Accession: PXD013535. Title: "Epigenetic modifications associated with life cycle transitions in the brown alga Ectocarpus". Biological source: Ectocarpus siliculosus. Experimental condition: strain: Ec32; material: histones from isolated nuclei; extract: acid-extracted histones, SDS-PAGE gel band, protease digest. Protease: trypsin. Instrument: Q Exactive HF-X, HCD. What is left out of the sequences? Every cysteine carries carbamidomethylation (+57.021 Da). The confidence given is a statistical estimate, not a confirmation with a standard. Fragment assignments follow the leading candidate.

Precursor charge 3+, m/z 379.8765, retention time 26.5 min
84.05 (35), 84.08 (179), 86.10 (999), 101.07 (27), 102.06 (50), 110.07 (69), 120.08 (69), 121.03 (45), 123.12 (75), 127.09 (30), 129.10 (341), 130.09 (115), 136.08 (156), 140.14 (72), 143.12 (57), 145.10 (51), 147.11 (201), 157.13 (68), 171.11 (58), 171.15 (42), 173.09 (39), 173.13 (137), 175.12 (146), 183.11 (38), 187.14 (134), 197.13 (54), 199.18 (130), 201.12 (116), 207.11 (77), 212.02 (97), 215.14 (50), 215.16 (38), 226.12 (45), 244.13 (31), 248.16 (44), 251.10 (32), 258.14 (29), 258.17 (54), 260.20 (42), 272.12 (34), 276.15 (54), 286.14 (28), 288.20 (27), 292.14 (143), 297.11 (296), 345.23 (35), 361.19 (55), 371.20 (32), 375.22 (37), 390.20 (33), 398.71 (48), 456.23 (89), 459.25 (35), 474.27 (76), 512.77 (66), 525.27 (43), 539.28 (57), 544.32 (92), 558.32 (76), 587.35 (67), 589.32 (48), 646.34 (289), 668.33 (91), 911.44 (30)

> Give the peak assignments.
{"84.05": "E-H2O immonium", "84.08": "K-NH3 immonium", "86.10": "L/I immonium", "102.06": "E immonium", "129.10": "y1-H2O", "130.09": "y1-NH3", "136.08": "Y immonium", "147.11": "y1", "199.18": "a2", "248.16": "y2", "390.20": "y7-NH3++", "398.71": "y7++", "456.23": "y8++", "512.77": "y9++", "539.28": "y5", "668.33": "y6", "911.44": "y8"}

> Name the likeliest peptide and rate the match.
LLDKEGYATK
Chance of being right: 0.99

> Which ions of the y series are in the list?
y1, y2, y5, y6, y7, y8 and y9.

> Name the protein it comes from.
NAD(P)-binding domain-containing protein (Esi_0023_0146, D8LIZ7), residues 87 to 96.